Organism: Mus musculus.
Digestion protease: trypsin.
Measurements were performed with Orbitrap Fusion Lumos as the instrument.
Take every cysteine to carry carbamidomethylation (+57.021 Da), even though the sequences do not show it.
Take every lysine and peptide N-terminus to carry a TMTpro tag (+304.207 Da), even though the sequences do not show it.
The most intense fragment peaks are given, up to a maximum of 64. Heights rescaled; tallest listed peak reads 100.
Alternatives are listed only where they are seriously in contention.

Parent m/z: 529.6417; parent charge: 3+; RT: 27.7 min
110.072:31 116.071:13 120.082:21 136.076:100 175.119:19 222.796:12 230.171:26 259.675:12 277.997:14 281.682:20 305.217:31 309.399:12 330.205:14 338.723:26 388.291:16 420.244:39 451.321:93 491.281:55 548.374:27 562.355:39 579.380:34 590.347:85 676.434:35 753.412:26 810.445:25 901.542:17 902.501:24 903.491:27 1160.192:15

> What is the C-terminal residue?
K, that is, lysine.

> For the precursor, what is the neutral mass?
1585.903 Da, the result of (m/z minus 1.00728) times 3.

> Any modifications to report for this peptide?
No, nothing to report.

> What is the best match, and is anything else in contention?
DAVYGTPQK
Confidence: 99%

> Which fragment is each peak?
mz,ion
136.076,immonium Y
281.682,y2-NH3++
305.217,intact tag
330.205,y3-NH3++
338.723,y3++
420.244,b1
451.321,y1
491.281,b2
562.355,a3
579.380,y2
590.347,b3
676.434,y3
753.412,b4
810.445,b5

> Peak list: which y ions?
y1, y2 and y3.

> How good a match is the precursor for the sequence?
We calculate m/z 529.6393, so the error is +4.5 ppm.

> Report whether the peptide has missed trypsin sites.
Missed cleavages: none.